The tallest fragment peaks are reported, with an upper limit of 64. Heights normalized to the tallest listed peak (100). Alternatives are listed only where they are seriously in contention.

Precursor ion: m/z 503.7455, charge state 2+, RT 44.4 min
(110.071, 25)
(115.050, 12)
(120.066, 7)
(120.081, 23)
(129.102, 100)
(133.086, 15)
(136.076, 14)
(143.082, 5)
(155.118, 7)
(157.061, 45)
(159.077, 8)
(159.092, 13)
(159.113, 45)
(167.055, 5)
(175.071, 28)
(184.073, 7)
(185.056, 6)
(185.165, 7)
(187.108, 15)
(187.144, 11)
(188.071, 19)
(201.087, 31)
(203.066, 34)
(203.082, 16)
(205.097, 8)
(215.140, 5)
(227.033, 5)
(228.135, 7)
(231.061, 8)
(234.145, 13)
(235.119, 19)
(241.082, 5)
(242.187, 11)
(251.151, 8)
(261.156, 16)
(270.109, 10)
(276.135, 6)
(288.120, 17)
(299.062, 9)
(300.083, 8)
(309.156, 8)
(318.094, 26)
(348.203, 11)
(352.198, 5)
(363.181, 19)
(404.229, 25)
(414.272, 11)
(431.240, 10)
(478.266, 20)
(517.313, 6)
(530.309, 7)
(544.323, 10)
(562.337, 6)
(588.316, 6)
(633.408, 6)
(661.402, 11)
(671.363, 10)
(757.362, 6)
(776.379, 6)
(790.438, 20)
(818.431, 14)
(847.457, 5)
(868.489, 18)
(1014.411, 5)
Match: SDDATIKAW
Certainty: 99%
Formula: C44H67N11O16; Theoretical neutral mass: 1005.4767 Da; Error: -0.3 ppm; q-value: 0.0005; From protein: F-box/WD repeat-containing protein 5 (FBXW5, Q969U6); Taxon: Homo sapiens
Ion assignments: 159.09 is W immonium, 175.07 is a2, 185.06 is b2-H2O, 203.07 is b2, 205.10 is y1, 276.14 is y2, 300.08 is b3-H2O, 318.09 is b3, 404.23 is y3, 517.31 is y4

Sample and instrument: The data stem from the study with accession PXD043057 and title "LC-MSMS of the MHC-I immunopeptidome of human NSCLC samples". Origin (species): Homo sapiens. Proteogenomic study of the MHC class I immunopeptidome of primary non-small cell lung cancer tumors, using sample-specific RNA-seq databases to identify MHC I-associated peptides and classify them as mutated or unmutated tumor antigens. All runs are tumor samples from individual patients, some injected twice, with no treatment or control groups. Conditions of this sample: material: lung tumor tissue; clinical group: non-small cell lung carcinoma; extract: MHC class I immunoprecipitation (W6/32), eluted peptides. The samples were not digested with a protease. Spectrometer: orbitrap.